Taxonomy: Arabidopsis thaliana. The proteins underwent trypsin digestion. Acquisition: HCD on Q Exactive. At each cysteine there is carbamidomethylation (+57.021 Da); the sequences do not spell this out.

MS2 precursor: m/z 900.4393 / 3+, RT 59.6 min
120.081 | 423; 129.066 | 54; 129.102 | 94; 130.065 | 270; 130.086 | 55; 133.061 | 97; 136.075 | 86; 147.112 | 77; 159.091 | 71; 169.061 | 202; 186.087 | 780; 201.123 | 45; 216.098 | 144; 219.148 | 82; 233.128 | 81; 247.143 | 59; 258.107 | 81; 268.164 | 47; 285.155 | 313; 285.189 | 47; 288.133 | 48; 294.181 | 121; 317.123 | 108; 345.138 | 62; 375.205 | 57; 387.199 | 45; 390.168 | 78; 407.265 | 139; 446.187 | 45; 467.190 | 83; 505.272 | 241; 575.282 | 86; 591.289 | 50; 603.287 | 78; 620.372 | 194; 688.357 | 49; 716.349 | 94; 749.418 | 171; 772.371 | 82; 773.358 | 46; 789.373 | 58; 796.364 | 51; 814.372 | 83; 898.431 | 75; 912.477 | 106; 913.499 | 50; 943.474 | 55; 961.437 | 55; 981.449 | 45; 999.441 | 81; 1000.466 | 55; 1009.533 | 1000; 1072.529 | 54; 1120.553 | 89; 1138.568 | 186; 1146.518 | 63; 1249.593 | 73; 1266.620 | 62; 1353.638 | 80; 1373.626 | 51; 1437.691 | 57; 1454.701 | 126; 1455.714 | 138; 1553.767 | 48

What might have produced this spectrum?
GQVFGFDTFFVTSQEPYEGGVLFK
P(correct): 99%

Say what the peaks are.
120.08 = immonium F, 129.10 = y1-H2O, 130.09 = y1-NH3, 136.08 = immonium Y, 147.11 = y1, 169.06 = b2-NH3, 186.09 = b2, 201.12 = internal VT, 216.10 = internal SQ, 219.15 = internal VF-CO, 247.14 = internal VF, 258.11 = internal QE, 285.16 = b3, 294.18 = y2, 345.14 = internal SQE, 375.21 = y7++, 407.27 = y3, 446.19 = internal TSQE, 467.19 = internal FGFD, 505.27 = y9++, 620.37 = y6, 749.42 = y7, 912.48 = y8, 981.45 = b9-H2O, 999.44 = b9, 1009.53 = y9, 1120.55 = y10-H2O, 1138.57 = y10, 1146.52 = b10, 1249.59 = y11-NH3, 1266.62 = y11, 1353.64 = y12, 1437.69 = y13-NH3, 1454.70 = y13, 1455.71 = y13 isotope, 1553.77 = y14

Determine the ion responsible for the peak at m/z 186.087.
m/z 186.087 represents b2, namely the first 2 residues (GQ), charge 1+.